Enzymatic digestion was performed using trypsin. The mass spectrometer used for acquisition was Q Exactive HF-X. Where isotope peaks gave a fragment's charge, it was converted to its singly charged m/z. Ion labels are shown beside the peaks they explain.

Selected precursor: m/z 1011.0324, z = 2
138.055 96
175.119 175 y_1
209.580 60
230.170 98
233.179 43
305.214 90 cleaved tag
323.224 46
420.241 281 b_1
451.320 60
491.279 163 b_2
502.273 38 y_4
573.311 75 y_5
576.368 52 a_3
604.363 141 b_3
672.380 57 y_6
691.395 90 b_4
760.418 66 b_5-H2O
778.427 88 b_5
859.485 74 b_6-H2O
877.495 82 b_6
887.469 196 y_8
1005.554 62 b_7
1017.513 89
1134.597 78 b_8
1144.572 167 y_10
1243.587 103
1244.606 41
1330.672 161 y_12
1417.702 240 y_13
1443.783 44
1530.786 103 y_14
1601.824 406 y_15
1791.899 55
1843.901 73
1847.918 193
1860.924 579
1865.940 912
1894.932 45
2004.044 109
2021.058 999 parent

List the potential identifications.
  [+304.2071]-DALSSVQESQVAQQAR (secure, 99%)

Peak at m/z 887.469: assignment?
m/z 887.469 is labelled y_8, which refers to the last 8 residues (SQVAQQAR), charge 1+.

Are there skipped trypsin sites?
None were missed.

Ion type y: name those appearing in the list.
y1, y4, y5, y6, y8, y10, y12, y13, y14 and y15.